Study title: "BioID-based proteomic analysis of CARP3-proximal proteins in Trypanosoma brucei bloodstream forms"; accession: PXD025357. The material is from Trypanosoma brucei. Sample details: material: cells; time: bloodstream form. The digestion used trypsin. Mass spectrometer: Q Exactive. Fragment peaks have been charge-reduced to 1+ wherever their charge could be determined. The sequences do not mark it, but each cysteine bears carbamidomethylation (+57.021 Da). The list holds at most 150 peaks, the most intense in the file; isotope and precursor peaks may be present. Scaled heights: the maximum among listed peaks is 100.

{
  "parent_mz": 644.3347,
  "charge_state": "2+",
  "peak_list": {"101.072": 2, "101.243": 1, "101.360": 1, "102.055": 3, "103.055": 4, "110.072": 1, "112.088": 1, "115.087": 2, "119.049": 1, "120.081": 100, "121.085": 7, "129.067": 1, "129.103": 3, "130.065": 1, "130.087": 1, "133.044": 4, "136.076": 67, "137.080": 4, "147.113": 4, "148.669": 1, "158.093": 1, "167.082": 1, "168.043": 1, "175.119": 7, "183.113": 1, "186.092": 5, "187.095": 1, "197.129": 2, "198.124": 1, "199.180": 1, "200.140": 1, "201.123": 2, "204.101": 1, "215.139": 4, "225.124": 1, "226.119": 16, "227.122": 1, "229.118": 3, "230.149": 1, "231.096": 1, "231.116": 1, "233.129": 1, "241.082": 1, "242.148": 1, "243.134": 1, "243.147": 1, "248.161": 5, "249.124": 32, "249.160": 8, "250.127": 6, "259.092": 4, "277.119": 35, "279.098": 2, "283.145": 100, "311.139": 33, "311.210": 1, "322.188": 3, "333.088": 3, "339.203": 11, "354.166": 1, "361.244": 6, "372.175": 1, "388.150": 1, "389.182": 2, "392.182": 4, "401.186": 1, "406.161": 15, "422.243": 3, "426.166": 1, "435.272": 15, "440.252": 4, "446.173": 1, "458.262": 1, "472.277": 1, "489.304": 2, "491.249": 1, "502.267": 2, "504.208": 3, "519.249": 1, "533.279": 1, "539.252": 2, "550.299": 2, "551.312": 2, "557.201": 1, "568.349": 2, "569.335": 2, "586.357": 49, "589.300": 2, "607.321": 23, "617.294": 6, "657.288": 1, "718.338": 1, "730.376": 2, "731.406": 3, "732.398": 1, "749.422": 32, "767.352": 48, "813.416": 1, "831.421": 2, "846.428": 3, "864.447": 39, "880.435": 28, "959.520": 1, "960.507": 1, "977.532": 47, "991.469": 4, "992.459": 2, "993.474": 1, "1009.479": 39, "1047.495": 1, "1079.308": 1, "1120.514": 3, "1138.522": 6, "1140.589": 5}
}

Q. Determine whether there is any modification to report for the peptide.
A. No, none.

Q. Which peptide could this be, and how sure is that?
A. FYIDYPQLTK (confidence 0.99)

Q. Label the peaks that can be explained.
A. 147.113 (y1), 248.161 (y2), 361.244 (y3), 489.304 (y4), 586.357 (y5), 749.422 (y6), 864.447 (y7), 977.532 (y8), 1140.589 (y9), 311.139 (b2), 539.252 (b4), 129.103 (y1-H2O), 130.087 (y1-NH3), 230.149 (y2-H2O), 472.277 (y4-NH3), 568.349 (y5-H2O), 569.335 (y5-NH3), 731.406 (y6-H2O), 732.398 (y6-NH3), 959.520 (y8-H2O), 960.507 (y8-NH3), 283.145 (a2), 197.129 (LT-H2O internal), 198.124 (PQ-CO internal), 201.123 (ID-CO internal), 215.139 (LT internal), 226.119 (PQ internal), 229.118 (ID internal), 279.098 (DY internal), 339.203 (PQL internal), 389.182 (YPQ internal), 392.182 (YID internal), 440.252 (PQLT internal), 502.267 (YPQL internal), 504.208 (DYPQ internal), 101.072 (imm. Q), 120.081 (imm. F), 136.076 (imm. Y), 121.085 (imm. F 13C), 137.080 (imm. Y 13C), 227.122 (PQ internal 13C)

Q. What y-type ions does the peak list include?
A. y1, y2, y3, y4, y5, y6, y7, y8 and y9.

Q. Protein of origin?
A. Pyruvate kinase 2 (PYK2, P30616), residues 125 to 134.